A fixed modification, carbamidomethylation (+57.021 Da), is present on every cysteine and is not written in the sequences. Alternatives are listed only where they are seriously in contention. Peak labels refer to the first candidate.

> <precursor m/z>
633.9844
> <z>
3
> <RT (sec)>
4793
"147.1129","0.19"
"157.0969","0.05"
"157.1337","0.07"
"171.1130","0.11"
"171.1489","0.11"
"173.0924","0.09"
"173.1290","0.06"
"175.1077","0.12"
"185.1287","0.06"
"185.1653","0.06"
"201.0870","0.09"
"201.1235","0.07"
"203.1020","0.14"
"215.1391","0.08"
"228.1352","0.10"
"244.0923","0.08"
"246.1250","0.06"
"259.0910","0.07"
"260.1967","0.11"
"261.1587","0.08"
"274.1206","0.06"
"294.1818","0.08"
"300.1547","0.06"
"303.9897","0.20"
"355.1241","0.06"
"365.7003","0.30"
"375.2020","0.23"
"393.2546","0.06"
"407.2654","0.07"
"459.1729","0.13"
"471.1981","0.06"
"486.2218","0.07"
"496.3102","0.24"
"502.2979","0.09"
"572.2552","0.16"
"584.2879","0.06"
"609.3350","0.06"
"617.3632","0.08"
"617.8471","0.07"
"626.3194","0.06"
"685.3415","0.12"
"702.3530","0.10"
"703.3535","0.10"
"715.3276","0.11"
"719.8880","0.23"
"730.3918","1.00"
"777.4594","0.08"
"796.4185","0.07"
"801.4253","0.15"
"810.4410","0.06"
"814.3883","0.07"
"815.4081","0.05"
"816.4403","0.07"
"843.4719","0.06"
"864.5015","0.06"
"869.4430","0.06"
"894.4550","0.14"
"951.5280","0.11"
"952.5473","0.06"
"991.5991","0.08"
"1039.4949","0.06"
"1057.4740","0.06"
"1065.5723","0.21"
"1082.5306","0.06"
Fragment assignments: y1 at 147.1129, a2 at 173.0924, b2 at 201.0870, y2 at 260.1967, y6++ at 365.7003, b4 at 459.1729, int(LEDQ) at 486.2218, y4 at 502.2979, b5 at 572.2552, int(PMQNL) at 584.2879, b6 at 685.3415, y6 at 730.3918, b7 at 814.3883, y7 at 843.4719, b9 at 1057.4740
Peptide call: AEEEILEDQLPMQNLK
Estimated probability: 99%
Modified residues: none
Precursor error: +1.0 ppm
Matched intensity: 36%
Bonds covered: 10 of 15
From protein: NADH:ubiquinone oxidoreductase subunit V3 (NDUFV3, A0A3Q1N7L1)

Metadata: The sample was obtained from Bos taurus. The sample: material: testes parenchyma. Enzymatic digestion was performed using trypsin. Mass spectrometer: Q Exactive. Fragmentation method: HCD.